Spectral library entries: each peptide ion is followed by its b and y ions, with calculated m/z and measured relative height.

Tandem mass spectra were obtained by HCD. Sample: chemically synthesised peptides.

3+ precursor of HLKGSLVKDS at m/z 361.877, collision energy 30
106.050 (39%) = y1 / 218.637 (25%) = b4^2 / 221.077 (20%) = y2 / 251.150 (100%) = b2 / 318.695 (8%) = b6^2 / 349.172 (60%) = y3
368.229 (11%) = b7^2 / 379.245 (8%) = b3 / 417.240 (7%) = y8^2 / 436.267 (8%) = b4 / 448.240 (62%) = y4 / 523.299 (17%) = b5
561.324 (11%) = y5 / 636.383 (24%) = b6 / 705.378 (7%) = y7 / 735.451 (16%) = b7

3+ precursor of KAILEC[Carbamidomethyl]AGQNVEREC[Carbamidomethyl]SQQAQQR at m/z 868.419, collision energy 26
313.223 (33%) = b3 / 426.307 (17%) = b4 / 909.419 (33%) = y15^2 / 944.938 (33%) = y16^2 / 1024.953 (83%) = y17^2 / 1089.474 (83%) = y18^2
1146.016 (100%) = y19^2 / 1202.558 (50%) = y20^2 / 1238.077 (50%) = y21^2

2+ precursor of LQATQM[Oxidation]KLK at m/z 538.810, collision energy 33
147.113 (32%) = y1 / 242.150 (49%) = b2 / 260.197 (8%) = y2 / 313.187 (11%) = b3 / 418.239 (7%) = y7^2 / 482.268 (6%) = y8^2
535.327 (6%) = y4 / 663.386 (8%) = y5 / 764.433 (22%) = y6 / 835.471 (100%) = y7

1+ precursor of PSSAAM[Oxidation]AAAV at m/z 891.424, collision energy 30
185.092 (10%) = b2 / 272.124 (16%) = b3 / 343.161 (43%) = b4 / 414.198 (78%) = b5 / 478.233 (12%) = y5 / 561.234 (62%) = b6
632.271 (74%) = b7 / 703.308 (100%) = b8 / 774.345 (62%) = b9